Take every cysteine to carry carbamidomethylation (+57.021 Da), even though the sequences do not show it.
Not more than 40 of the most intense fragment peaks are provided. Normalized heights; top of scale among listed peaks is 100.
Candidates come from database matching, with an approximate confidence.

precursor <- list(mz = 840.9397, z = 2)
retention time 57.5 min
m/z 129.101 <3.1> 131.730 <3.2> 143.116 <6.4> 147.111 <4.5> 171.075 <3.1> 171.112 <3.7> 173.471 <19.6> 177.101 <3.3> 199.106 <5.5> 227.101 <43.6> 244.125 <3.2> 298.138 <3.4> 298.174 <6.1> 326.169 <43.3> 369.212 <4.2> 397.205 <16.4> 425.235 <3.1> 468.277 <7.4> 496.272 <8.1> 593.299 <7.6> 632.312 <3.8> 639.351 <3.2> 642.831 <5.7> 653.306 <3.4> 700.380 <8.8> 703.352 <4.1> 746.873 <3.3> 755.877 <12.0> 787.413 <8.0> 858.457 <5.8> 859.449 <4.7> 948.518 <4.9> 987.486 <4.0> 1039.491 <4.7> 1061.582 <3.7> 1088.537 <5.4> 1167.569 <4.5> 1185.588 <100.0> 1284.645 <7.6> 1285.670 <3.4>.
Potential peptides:
- VAPEVPTEASPEEVVK [high]
Molecular formula: C74H121N17O27; Theoretical neutral mass: 1679.8618 Da; Error: +1.8 ppm; Share of listed intensity explained: 82%; Precursor neutral mass: 1679.865 Da
Explained peaks:
129.101 → y1-H2O
143.116 → a2
147.111 → y1
171.112 → b2
199.106 → internal PT
227.101 → internal PE
298.138 → internal APE
298.174 → internal VPT
326.169 → internal PEV
369.212 → a4
397.205 → b4
468.277 → a5
496.272 → b5
593.299 → y11 2+
642.831 → y12 2+
653.306 → internal PEVPTE
700.380 → y6
746.873 → y14-H2O 2+
755.877 → y14 2+
787.413 → y7
987.486 → y9
1088.537 → y10
1167.569 → y11-H2O
1185.588 → y11
1284.645 → y12

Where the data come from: The sample under study is from Labeo rohita. Sample details: material: intestine tissue; treatment: vehicle (PBS injection); time: 48 hours post infection. Protein cleavage by trypsin. Note that the data were acquired on Orbitrap Fusion with HCD fragmentation.